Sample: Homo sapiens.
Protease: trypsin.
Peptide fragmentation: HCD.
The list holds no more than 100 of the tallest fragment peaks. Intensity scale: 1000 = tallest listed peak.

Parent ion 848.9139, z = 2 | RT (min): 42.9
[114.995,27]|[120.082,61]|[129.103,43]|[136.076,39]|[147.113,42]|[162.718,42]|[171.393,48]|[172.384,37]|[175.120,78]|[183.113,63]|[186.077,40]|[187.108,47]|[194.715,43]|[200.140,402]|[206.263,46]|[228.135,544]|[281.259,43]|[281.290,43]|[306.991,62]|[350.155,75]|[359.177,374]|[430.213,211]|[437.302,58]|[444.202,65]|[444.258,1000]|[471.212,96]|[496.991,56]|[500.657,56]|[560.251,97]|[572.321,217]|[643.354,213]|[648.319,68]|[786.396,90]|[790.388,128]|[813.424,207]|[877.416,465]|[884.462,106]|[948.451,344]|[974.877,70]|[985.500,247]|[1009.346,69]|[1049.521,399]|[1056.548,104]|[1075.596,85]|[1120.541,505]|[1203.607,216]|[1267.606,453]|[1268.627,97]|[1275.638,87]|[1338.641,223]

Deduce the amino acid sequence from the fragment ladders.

With a charge of 2+, the precursor at m/z 848.9139 amounts to 1695.813 Da as a neutral molecule.

Reading the y ions from the C-terminus, with water plus a proton (19.018) as the start:
y1 175.120: +156.102 = R
y? 444.258: +269.138 = a gap that this step does not resolve
y? 572.321: +128.063 = Q
y? 643.354: +71.033 = A
y? 790.388: +147.034 = M(+15.99)
y? 877.416: +87.028 = S
y? 948.451: +71.035 = A
y? 1120.541: +172.090 = perhaps A + T (order unknown)
y? 1267.606: +147.065 = F
y? 1338.641: +71.035 = A
Remaining mass between the last y ion and MH+: 358.18 = a gap that this step does not resolve

b series (read from the N-terminus; start 1.007, a proton):
b2 228.135: +227.128 = perhaps A + R, or L/I + N, or Q + V (order unknown)
b3 359.177: +131.042 = M
b4 430.213: +71.036 = A
b6 648.319: +218.106 = perhaps A + F (order unknown)

The complement of y 1120.541 lies 71.03 from b 648.319: A
The complement of y 948.451 lies 101.06 from b 648.319: T

Reading, N- to C-terminus: [gap 227.128]MAFATASM(ox)AQ[gap 269.138]R (unresolved stretches are given as masses).

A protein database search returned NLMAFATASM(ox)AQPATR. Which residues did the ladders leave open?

Gap 227.128 -> NL (227.127)
Gap 269.138 -> PAT (269.138)
Its calculated mass is 1695.807 Da, and the precursor gives 1695.813.

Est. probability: 0.99
Fragment assignments: 120.082 [imm F], 175.120 [y1], 200.140 [a2], 228.135 [b2], 350.155 [MAF internal], 359.177 [b3], 430.213 [b4], 444.258 [y4], 560.251 [b5-NH3], 572.321 [y5], 643.354 [y6], 648.319 [b6], 790.388 [y7], 813.424 [y8-CH4SO], 877.416 [y8], 884.462 [y9-CH4SO], 948.451 [y9], 1049.521 [y10], 1056.548 [y11-CH4SO], 1120.541 [y11], 1203.607 [y12-CH4SO], 1267.606 [y12], 1338.641 [y13]